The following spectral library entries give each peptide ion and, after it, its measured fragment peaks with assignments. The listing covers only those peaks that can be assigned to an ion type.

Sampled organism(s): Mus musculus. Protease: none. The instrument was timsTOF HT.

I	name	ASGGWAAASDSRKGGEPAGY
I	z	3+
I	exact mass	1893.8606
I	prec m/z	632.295
m/e       Relative  ion
=============================
273.1160  4         b4+
388.1607  4         internal SGGW
407.1902  15        y4+
431.2001  17        a5+
459.2010  13        b5+
502.2386  4         a6+
511.2577  10        y10++
530.2344  11        b6+
560.2610  4         y11-NH3++
608.6177  7         y19+++
612.2854  4         y12++
626.2891  4         precursor-H2O+++
626.6265  20        precursor-NH3+++
647.8051  23        y13++
683.3217  27        y14++
683.8279  32        y14++ isotope
718.8434  100       y15++
778.3702  4         y8+
793.3694  3         b17++
811.8788  13        y16++
828.8812  4         b18++
840.3948  25        y17++
868.9016  89        y18++
912.4183  42        y19++
1021.5093 3         y10+
Est. probability: 99%

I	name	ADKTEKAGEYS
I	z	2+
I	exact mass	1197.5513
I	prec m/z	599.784
m/e       Relative  ion
=============================
269.1101  36        y2+
297.1525  15        b3-H2O+
372.6960  13        b7++
398.1526  14        y3+
457.2245  15        b9-NH3++
465.7299  26        b9++
506.7492  73        y9++
538.7563  15        b10-NH3++
545.2515  15        b5+
547.2612  59        b10++
555.7564  13        y10-NH3++
564.2623  15        y10++
590.7766  100       precursor-H2O++
783.3546  36        y7+
884.3994  54        y8+
902.4567  20        a9+
930.4553  46        b9+
Est. probability: 99%